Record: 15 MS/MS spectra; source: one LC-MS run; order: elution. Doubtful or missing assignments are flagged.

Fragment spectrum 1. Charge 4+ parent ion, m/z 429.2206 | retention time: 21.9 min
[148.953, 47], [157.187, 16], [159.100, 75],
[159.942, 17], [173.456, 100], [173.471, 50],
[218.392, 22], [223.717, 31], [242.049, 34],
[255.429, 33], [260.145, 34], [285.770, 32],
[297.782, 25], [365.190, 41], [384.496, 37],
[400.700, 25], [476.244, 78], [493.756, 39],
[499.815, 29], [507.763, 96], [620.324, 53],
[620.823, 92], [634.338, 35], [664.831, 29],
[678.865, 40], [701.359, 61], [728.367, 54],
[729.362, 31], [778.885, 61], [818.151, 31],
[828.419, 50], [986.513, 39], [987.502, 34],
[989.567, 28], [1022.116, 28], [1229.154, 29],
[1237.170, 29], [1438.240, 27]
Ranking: {"QASATAPGRESPRETR": "high, 90%"}
Identified fragments: 159.100: z(1), 260.145: z(2), 729.362: z(6), 365.190: z(6)++, 507.763: z(8)++, 620.324: z(11)++, 476.244: c(5), 701.359: c(8), 986.513: c(10), 493.756: c(10)++, 728.367: c(14)++, 778.885: c(15)++

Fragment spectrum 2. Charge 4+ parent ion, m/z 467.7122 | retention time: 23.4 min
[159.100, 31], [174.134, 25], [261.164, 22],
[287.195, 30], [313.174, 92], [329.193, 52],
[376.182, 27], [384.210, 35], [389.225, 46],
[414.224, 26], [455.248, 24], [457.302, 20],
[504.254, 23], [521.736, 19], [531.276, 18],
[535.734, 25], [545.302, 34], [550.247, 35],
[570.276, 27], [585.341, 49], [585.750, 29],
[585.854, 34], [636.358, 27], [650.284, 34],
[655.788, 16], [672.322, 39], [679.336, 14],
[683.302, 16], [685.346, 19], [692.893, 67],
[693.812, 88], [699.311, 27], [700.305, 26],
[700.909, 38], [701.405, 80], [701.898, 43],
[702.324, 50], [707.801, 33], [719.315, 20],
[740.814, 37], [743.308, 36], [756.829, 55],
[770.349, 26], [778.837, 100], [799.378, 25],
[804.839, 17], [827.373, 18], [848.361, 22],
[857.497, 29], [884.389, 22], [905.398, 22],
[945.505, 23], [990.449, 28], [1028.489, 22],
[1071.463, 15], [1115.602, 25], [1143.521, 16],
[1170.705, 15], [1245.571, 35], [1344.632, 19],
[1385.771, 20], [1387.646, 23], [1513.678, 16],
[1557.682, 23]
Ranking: {"RSAGDASHEGGGAEDAAGPR": "very high, 99%"}
Identified fragments: 329.193: y(3), 159.100: z(1), 313.174: z(3), 384.210: z(4), 455.248: z(5), 570.276: z(6), 699.311: z(7), 770.349: z(8), 827.373: z(9), 884.389: z(10), 535.734: z(12)++, 683.302: z(15)++, 740.814: z(16)++, 804.839: z(18)++, 848.361: z(19)++, 174.134: c(1), 261.164: c(2), 389.225: c(4), 504.254: c(5), 799.378: c(8), 521.736: c(11)++, 550.247: c(12)++, 650.284: c(14)++, 707.801: c(15)++, 743.308: c(16)++, 778.837: c(17)++, 1071.463: z(12)+H

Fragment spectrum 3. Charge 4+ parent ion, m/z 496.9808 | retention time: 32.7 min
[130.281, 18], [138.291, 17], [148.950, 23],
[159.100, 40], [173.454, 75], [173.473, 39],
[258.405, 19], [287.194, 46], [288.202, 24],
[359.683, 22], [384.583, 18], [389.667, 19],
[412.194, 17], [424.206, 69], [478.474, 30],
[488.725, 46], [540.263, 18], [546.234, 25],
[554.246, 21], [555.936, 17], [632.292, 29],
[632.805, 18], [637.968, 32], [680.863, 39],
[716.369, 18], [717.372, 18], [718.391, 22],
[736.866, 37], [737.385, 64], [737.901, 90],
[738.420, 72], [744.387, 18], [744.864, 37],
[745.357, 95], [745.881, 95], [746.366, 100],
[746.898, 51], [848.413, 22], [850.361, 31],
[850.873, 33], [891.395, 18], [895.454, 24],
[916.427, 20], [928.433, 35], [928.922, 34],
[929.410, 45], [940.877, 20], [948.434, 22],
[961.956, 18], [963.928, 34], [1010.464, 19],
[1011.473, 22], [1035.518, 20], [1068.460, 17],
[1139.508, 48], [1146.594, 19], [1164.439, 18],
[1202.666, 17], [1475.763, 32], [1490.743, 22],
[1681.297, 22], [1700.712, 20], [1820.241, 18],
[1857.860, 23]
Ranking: {"SYQM(+15.99)PVRDEESESQRK": "high, 90%"}
Identified fragments: 287.194: z(2), 359.683: z(6)++, 424.206: z(7)++, 488.725: z(8)++, 546.234: z(9)++, 895.454: c(7), 1010.464: c(8), 1139.508: c(9), 850.361: c(14)++, 288.202: z(2)+H, 848.413: z(7)+H, 1011.473: c(8) iso1

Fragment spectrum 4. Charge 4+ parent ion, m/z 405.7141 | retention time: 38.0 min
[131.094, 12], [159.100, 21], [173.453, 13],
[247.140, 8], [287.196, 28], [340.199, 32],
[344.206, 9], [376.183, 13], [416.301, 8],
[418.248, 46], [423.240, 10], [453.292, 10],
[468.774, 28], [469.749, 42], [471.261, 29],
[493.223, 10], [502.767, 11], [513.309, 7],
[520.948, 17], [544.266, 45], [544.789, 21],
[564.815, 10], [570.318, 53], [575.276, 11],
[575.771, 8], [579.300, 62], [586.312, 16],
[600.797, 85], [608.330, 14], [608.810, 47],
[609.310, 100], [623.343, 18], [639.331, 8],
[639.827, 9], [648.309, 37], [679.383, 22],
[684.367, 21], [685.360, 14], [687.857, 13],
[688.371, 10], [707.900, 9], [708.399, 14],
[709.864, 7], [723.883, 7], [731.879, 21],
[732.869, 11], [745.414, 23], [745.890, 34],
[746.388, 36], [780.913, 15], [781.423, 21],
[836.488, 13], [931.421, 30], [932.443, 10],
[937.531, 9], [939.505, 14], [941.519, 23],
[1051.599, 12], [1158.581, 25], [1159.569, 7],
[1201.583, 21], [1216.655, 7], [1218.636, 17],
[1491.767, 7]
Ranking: {"SVSDSSVPRRDSISK": "high, 90%"}
Identified fragments: 131.094: z(1), 418.248: z(4), 423.240: z(7)++, 564.815: z(10)++, 608.330: z(11)++, 493.223: c(5), 544.789: c(10)++, 745.890: c(14)++, 1216.655: z(11)+H, 746.388: c(14)++ iso1

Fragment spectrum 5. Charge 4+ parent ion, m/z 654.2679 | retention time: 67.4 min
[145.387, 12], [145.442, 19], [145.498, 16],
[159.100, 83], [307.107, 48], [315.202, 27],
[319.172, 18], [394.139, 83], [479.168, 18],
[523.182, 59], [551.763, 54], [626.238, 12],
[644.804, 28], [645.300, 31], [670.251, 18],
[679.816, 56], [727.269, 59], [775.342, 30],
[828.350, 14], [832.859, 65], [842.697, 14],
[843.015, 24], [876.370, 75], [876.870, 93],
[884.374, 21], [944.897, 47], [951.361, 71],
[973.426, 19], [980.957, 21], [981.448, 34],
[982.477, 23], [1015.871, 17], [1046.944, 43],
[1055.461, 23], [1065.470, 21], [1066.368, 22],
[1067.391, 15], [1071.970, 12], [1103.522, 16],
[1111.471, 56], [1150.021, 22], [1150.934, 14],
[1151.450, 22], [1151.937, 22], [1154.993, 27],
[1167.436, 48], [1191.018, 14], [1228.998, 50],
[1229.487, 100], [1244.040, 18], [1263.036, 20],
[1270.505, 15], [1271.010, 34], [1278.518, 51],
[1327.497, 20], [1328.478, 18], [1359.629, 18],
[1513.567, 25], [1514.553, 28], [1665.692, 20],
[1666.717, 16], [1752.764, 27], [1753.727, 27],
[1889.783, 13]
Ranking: {"EC(+57.02)SEFGHSDTC(+57.02)WM(+15.99)PGQSSPSRR": "very high, 99%"}
Identified fragments: 159.100: z(1), 315.202: z(2), 551.763: z(10)++, 644.804: z(11)++, 775.342: z(13)++, 832.859: z(14)++, 876.370: z(15)++, 944.897: z(16)++, 973.426: z(17)++, 1046.944: z(18)++, 1111.471: z(19)++, 1154.993: z(20)++, 307.107: c(2), 394.139: c(3), 523.182: c(4), 670.251: c(5), 727.269: c(6), 951.361: c(8), 1167.436: c(10), 1513.567: c(12), 1150.934: c(20)++, 1228.998: c(21)++, 1103.522: z(10)+H, 645.300: z(11)++ iso1, 876.870: z(15)++ iso1

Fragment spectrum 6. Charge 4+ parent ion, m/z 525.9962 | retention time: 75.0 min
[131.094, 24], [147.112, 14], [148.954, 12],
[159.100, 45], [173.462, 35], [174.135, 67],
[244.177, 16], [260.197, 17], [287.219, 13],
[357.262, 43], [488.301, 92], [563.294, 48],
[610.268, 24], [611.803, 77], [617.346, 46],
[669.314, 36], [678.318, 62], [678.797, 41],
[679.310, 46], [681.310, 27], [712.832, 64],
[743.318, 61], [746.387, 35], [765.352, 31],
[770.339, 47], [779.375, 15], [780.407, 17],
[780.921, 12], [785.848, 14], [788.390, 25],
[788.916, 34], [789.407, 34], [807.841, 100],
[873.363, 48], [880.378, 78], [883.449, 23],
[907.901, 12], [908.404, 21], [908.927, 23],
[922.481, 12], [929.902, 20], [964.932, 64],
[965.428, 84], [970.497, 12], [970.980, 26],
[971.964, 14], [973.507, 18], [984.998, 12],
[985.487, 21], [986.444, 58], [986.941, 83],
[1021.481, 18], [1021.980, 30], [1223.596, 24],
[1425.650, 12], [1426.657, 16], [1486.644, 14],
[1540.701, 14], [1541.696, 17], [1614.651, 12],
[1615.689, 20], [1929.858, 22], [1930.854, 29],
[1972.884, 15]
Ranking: {"REPYDSDNPQHEEMLLK": "very high, 99%"}
Identified fragments: 147.112: y(1), 260.197: y(2), 131.094: z(1), 244.177: z(2), 357.262: z(3), 488.301: z(4), 617.346: z(5), 746.387: z(6), 883.449: z(7), 611.803: z(10)++, 669.314: z(11)++, 712.832: z(12)++, 770.339: z(13)++, 964.932: z(16)++, 174.135: c(1), 563.294: c(4), 678.318: c(5), 765.352: c(6), 880.378: c(7), 610.268: c(10)++, 678.797: c(11)++, 743.318: c(12)++, 807.841: c(13)++, 873.363: c(14)++, 929.902: c(15)++, 986.444: c(16)++, 1540.701: z(13)+H, 1929.858: z(16)+H, 965.428: z(16)++ iso1, 986.941: c(16)++ iso1, 1541.696: z(13)+H iso1, 1930.854: z(16)+H iso1

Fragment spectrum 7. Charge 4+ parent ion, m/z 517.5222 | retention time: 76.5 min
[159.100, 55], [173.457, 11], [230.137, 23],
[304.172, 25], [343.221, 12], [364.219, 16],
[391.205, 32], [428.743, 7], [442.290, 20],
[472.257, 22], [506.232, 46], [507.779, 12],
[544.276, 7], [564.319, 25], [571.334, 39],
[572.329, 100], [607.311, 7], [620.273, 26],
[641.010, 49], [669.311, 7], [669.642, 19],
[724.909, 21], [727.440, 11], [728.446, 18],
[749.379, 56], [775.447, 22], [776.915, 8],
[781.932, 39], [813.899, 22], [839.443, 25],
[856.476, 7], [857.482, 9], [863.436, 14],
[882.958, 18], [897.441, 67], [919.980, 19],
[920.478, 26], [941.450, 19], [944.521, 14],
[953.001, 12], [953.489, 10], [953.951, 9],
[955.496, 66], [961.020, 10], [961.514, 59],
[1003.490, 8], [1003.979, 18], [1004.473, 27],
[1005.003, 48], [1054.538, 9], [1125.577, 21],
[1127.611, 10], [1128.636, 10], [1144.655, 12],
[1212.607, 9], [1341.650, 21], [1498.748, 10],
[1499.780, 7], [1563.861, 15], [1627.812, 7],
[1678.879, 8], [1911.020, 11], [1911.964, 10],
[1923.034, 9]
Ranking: {"GGEAAAAAAAPGRGSESPVTIAR": "high, 85%", "GGEAAAAAAAPGRGSESPTVIAR": "very low, 5%"}
Identified fragments for the first candidate: 159.100: z(1), 230.137: z(2), 343.221: z(3), 727.440: z(7), 364.219: z(7)++, 856.476: z(8), 428.743: z(8)++, 472.257: z(9)++, 1125.577: c(14), 1212.607: c(15), 1341.650: c(16), 863.436: c(20)++, 919.980: c(21)++, 955.496: c(22)++, 857.482: z(8)+H, 920.478: c(21)++ iso1

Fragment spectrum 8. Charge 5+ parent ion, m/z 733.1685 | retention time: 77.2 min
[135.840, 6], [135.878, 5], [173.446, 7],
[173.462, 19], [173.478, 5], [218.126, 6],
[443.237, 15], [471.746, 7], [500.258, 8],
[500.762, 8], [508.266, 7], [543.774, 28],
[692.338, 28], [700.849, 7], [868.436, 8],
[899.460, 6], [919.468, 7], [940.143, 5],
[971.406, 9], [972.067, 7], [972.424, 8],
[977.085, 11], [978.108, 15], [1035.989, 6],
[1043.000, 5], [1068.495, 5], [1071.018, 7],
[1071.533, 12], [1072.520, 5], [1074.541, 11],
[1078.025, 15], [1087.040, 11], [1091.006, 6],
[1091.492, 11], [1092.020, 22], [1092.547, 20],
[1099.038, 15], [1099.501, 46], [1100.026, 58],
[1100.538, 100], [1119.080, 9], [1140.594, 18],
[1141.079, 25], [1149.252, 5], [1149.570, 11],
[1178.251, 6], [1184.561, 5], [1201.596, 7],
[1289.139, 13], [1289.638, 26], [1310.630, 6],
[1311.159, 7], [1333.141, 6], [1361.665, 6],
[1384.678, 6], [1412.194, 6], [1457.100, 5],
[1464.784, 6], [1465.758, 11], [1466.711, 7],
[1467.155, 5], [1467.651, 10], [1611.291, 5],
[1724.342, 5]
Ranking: {"VTTAAAAAATSQDPEQHLTELREPASGTNQRQPSK": "low, 60%", "anything else": "low, 40%"}
Identified fragments: 218.126: z(2), 443.237: z(4), 471.746: z(8)++, 500.258: z(9)++, 543.774: z(10)++, 692.338: z(13)++, 1140.594: c(22)++, 1289.139: c(25)++, 1149.252: c(33)+++, 1178.251: c(34)+++, 1384.678: z(13)+H, 500.762: z(9)++ iso1, 1289.638: c(25)++ iso1

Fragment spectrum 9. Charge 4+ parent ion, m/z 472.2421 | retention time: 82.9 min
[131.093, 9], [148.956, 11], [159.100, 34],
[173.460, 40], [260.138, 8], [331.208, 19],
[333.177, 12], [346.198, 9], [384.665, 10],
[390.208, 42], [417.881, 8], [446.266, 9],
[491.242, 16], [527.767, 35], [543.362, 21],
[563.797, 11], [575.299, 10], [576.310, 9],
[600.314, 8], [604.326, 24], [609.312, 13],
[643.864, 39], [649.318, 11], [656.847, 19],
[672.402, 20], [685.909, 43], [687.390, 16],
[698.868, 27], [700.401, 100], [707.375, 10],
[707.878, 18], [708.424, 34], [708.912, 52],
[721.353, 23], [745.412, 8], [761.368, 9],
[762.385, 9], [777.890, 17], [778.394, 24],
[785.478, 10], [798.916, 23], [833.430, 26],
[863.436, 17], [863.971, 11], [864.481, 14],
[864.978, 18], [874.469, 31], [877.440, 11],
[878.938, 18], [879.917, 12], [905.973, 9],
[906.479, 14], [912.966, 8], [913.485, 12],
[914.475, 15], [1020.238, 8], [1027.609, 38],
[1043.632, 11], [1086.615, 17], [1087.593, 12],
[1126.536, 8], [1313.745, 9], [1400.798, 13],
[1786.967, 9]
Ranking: {"EVSLEEGRHLAGTLSC(+57.02)K": "very high, 99%"}
Identified fragments: 131.093: z(1), 491.242: z(4), 649.318: z(6), 833.430: z(8), 563.797: z(10)++, 721.353: z(13)++, 777.890: z(14)++, 333.177: c(3), 446.266: c(4), 575.299: c(5), 761.368: c(7), 527.767: c(9)++, 698.868: c(13)++, 798.916: c(15)++, 878.938: c(16)++, 778.394: z(14)++ iso1

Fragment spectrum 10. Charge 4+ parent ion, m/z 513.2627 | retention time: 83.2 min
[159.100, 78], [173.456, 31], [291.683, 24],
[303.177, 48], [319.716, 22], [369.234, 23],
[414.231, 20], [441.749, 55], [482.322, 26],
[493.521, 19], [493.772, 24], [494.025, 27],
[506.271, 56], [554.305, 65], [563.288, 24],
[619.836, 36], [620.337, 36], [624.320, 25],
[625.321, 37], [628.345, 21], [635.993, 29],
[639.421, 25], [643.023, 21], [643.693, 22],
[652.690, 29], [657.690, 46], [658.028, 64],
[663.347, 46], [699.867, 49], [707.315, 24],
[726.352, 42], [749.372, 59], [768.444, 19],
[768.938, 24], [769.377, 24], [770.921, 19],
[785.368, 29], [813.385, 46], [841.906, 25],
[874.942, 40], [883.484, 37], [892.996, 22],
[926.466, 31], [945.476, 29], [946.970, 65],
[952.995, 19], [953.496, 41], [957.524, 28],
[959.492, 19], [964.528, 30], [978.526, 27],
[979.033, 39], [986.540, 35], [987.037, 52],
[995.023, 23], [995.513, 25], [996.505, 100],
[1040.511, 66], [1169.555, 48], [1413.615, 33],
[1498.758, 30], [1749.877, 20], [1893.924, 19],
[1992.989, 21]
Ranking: {"ERGPPDGSLNEDERLLPR": "very high, 99%"}
Identified fragments: 159.100: z(1), 369.234: z(3), 482.322: z(4), 319.716: z(5)++, 441.749: z(7)++, 506.271: z(8)++, 563.288: z(9)++, 619.836: z(10)++, 663.347: z(11)++, 749.372: z(13)++, 874.942: z(16)++, 952.995: z(17)++, 303.177: c(2), 554.305: c(5), 726.352: c(7), 813.385: c(8), 926.466: c(9), 1040.511: c(10), 1169.555: c(11), 1413.615: c(13), 707.315: c(13)++, 785.368: c(14)++, 841.906: c(15)++, 946.970: c(17)++, 1749.877: z(16)+H, 620.337: z(10)++ iso1, 953.496: z(17)++ iso1

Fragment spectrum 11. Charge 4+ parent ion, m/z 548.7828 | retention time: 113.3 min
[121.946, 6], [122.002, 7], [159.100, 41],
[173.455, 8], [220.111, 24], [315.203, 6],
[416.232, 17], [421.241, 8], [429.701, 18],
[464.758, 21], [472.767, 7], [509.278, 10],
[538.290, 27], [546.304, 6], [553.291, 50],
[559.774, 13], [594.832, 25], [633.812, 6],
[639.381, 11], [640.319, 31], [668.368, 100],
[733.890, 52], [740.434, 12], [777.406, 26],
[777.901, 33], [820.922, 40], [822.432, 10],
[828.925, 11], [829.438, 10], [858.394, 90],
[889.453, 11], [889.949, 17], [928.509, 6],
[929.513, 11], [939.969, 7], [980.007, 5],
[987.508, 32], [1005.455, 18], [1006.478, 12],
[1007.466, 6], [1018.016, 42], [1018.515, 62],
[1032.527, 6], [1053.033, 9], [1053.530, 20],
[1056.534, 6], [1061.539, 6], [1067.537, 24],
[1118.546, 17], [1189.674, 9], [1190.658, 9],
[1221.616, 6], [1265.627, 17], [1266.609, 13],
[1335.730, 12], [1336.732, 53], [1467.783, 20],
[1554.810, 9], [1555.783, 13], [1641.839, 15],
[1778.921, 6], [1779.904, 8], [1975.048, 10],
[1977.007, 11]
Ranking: {"AMVPHSSMFIFSTTNPIRR": "very high, 99%"}
Identified fragments: 159.100: z(1), 315.203: z(2), 639.381: z(5), 740.434: z(6), 421.241: z(7)++, 928.509: z(8), 464.758: z(8)++, 538.290: z(9)++, 594.832: z(10)++, 1335.730: z(11), 668.368: z(11)++, 733.890: z(12)++, 777.406: z(13)++, 820.922: z(14)++, 889.453: z(15)++, 987.508: z(17)++, 1053.033: z(18)++, 220.111: c(2), 416.232: c(4), 553.291: c(5), 640.319: c(6), 858.394: c(8), 429.701: c(8)++, 1005.455: c(9), 1118.546: c(10), 559.774: c(10)++, 1265.627: c(11), 939.969: c(17)++, 1018.016: c(18)++, 929.513: z(8)+H, 1189.674: z(10)+H, 1336.732: z(11)+H, 1467.783: z(12)+H, 1554.810: z(13)+H, 1641.839: z(14)+H, 889.949: z(15)++ iso1, 1018.515: c(18)++ iso1, 1053.530: z(18)++ iso1

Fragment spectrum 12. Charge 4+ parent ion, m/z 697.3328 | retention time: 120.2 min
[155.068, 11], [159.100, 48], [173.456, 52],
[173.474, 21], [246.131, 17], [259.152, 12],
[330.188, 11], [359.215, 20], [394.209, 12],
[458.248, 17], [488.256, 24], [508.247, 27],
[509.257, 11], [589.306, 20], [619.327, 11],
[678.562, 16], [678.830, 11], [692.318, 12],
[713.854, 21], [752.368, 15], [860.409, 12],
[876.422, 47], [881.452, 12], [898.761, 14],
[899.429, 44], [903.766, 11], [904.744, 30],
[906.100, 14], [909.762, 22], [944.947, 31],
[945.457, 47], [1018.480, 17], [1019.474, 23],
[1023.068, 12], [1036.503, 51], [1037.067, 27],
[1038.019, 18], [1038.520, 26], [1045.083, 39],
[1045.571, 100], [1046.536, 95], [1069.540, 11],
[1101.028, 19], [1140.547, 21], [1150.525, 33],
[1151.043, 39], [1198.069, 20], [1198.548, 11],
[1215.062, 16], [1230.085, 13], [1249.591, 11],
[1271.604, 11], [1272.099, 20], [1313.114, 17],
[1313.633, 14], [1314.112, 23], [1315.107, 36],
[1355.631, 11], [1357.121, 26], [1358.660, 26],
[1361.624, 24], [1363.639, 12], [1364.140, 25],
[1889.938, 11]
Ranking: {"FQTNLPYSTEYGPVHHFYTEISR": "very high, 99%"}
Identified fragments: 159.100: z(1), 246.131: z(2), 359.215: z(3), 488.256: z(4), 589.306: z(5), 752.368: z(6), 899.429: z(7), 1036.503: z(8), 713.854: z(12)++, 1140.547: z(19)++, 394.209: c(3), 508.247: c(4), 881.452: c(7), 1069.540: c(9), 1361.624: c(11), 876.422: c(15)++, 944.947: c(16)++, 1018.480: c(17)++, 1150.525: c(19)++, 1215.062: c(20)++, 1271.604: c(21)++, 1315.107: c(22)++, 945.457: c(16)++ iso1, 1272.099: c(21)++ iso1

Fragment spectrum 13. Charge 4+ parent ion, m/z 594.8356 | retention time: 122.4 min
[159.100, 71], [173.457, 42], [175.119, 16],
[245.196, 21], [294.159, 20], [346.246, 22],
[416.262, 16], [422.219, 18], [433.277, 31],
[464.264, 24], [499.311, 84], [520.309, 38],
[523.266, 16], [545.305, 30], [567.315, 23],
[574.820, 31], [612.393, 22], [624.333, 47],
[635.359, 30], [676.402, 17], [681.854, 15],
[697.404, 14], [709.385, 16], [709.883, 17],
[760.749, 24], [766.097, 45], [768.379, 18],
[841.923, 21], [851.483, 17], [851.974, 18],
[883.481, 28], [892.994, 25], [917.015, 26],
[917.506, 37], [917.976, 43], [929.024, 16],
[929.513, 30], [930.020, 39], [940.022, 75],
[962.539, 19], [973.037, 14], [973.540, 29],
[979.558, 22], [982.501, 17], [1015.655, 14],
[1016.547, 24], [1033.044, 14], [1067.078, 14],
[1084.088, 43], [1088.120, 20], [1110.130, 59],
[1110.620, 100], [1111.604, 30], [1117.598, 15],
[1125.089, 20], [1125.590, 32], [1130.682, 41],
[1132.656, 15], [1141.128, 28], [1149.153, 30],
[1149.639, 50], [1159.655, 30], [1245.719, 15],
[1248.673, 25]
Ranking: {"KVTSSGVLLLDNYSDRIQVLR": "very high, 99%"}
Identified fragments: 175.119: y(1), 1149.639: y(9), 159.100: z(1), 499.311: z(4), 612.393: z(5), 567.315: z(9)++, 624.333: z(10)++, 681.854: z(11)++, 851.483: z(14)++, 929.513: z(16)++, 973.037: z(17)++, 1016.547: z(18)++, 1067.078: z(19)++, 245.196: c(2), 346.246: c(3), 433.277: c(4), 520.309: c(5), 676.402: c(7), 1015.655: c(10), 1130.682: c(11), 883.481: c(16)++, 940.022: c(17)++, 1110.130: c(20)++, 1248.673: z(10)+H, 930.020: z(16)++ iso1, 973.540: z(17)++ iso1

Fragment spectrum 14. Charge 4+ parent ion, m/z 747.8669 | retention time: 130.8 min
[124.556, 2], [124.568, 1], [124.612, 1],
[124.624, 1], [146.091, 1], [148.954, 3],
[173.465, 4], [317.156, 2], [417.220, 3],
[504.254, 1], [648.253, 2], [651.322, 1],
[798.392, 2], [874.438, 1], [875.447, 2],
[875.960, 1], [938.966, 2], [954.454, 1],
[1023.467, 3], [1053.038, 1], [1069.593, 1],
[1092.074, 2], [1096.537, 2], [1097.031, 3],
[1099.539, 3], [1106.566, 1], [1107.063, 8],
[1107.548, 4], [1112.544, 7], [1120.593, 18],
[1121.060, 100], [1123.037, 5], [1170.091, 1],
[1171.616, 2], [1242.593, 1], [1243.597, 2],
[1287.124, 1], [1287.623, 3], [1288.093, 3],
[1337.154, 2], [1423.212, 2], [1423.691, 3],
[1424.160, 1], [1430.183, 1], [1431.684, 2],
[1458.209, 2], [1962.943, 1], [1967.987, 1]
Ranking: {"QNGNC(+57.02)GYVLRPAIMREEVSFFSANTK": "high, 90%"}
Identified fragments: 417.220: z(4), 504.254: z(5), 651.322: z(6), 798.392: z(7), 1171.616: z(20)++, 1337.154: z(23)++, 146.091: c(1), 317.156: c(3), 648.253: c(6), 1023.467: c(9), 874.438: c(15)++, 938.966: c(16)++, 1096.537: c(19)++, 1243.597: c(21)++, 1287.124: c(22)++, 1430.183: c(25)++, 1967.987: z(17)+H, 1097.031: c(19)++ iso1, 1287.623: c(22)++ iso1

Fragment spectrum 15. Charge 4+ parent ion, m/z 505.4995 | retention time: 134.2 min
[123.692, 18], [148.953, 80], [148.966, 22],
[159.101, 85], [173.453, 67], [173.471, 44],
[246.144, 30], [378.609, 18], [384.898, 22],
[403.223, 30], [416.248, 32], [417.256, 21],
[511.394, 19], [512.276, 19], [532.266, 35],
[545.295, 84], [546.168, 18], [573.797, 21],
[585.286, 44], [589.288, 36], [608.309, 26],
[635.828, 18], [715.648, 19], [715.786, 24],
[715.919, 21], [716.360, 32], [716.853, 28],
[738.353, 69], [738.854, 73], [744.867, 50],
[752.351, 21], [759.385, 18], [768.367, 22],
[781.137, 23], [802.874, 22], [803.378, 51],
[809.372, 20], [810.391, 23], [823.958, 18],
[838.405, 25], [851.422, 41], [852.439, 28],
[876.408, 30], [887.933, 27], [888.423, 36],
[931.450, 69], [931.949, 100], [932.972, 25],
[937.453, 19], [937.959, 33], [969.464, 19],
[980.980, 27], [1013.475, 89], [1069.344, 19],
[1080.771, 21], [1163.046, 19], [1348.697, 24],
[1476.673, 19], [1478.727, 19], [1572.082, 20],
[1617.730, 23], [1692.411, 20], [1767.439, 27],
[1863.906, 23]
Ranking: {"EVVAEEMAHRVYGELMR": "very high, 99%"}
Identified fragments: 768.367: y(6), 159.101: z(1), 403.223: z(3), 532.266: z(4), 589.288: z(5), 752.351: z(6), 851.422: z(7), 608.309: z(10)++, 738.353: z(12)++, 802.874: z(13)++, 838.405: z(14)++, 887.933: z(15)++, 937.453: z(16)++, 246.144: c(2), 416.248: c(4), 545.295: c(5), 876.408: c(8), 1013.475: c(9), 585.286: c(10)++, 716.360: c(12)++, 744.867: c(13)++, 931.450: c(16)++, 738.854: z(12)++ iso1, 931.949: c(16)++ iso1, 937.959: z(16)++ iso1

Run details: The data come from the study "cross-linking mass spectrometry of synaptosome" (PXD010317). The sample derives from Mus musculus. Conditions of this sample: run type: fraction series; strain: C57BL/6; material: hippocampus; extract: synaptosome fraction; treatment: DSSO cross-linking; fraction: SCX fraction 19. Proteolysis: trypsin. Acquisition details: instrument LTQ Orbitrap Elite, fragmentation ETD.